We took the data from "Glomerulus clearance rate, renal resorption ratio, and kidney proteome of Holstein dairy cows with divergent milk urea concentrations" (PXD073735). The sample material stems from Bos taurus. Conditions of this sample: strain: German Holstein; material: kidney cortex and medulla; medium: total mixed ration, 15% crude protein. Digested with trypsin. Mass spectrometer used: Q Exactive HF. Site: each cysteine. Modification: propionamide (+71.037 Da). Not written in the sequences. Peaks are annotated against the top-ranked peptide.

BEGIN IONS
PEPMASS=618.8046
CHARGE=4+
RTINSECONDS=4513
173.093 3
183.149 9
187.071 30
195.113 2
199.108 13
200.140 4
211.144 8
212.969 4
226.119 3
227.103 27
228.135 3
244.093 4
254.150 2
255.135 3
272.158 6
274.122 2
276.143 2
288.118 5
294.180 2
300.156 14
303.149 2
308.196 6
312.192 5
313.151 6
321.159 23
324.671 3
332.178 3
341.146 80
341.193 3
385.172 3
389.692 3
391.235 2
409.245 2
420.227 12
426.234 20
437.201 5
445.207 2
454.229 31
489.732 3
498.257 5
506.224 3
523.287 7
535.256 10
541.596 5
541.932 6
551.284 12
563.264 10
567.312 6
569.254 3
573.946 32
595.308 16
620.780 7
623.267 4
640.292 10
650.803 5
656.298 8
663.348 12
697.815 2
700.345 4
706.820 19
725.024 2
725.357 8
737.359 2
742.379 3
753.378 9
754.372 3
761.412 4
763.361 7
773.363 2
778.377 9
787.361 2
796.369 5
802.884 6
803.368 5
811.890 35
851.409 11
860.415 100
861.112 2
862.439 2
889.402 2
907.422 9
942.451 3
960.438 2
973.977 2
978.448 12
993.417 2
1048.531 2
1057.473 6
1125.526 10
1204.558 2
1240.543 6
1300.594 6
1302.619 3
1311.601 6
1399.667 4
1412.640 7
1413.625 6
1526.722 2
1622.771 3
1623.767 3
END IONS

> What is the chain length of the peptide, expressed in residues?
The peptide is 22 residues long.

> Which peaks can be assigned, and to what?
321.159 is y2 +CK; 420.227 is y3 +V; 535.256 is y4 +D; 663.348 is y5 +K; 332.178 is y5(2+); 778.377 is y6 +D; 389.692 is y6(2+); 907.422 is y7 +E; 303.149 is y7(3+); 978.448 is y8 +A; 489.732 is y8(2+); 1125.526 is y9 +F; 563.264 is y9(2+); 1240.543 is y10 +D; 620.780 is y10(2+); 1311.601 is y11 +A; 656.298 is y11(2+); 1412.640 is y12 +T; 706.820 is y12(2+); 763.361 is y13(2+) +L; 1622.771 is y14 +P; 811.890 is y14(2+); 541.596 is y14(3+); 860.415 is y15(2+) +P; 573.946 is y15(3+); 973.977 is y17(2+) +NL; 725.024 is y19(3+) +PE; 187.071 is b2 +DA; 300.156 is b3 +I; 640.292 is b6 +PEN; 753.378 is b7 +L; 889.402 is y7-18; 445.207 is y7-18(2+); 960.438 is y8-18; 697.815 is y12-18(2+); 802.884 is y14-18(2+); 803.368 is y14-17(2+); 851.409 is y15-18(2+); 623.267 is b6-17; 272.158 is a3; 173.093 is internal TA; 183.149 is internal IP-28; 195.113 is internal PP; 199.108 is internal PE-28; 200.140 is internal NL-28; 211.144 is internal IP; 227.103 is internal PE; 228.135 is internal NL; 244.093 is internal EN; 274.122 is internal VC; 288.118 is internal TAD; 294.180 is internal PLT-18; 308.196 is internal LPP; 312.192 is internal PLT; 341.146 is internal PEN; 409.245 is internal PPLT; 454.229 is internal IPEN; 498.257 is internal PLTAD; 551.284 is internal PENLP; 595.308 is internal PPLTAD; 541.932 is y14(3+) iso1; 1623.767 is y14 iso1

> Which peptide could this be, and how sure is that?
DAIPENLPPLTADFAEDKDVCK, very high

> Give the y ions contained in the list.
y2, y3, y4, y5, y6, y7, y8, y9, y10, y11, y12, y13, y14, y15, y17 and y19.

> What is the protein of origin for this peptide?
Albumin (ALB, P02769), residues 319 to 340.

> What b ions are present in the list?
b2, b3, b6 and b7.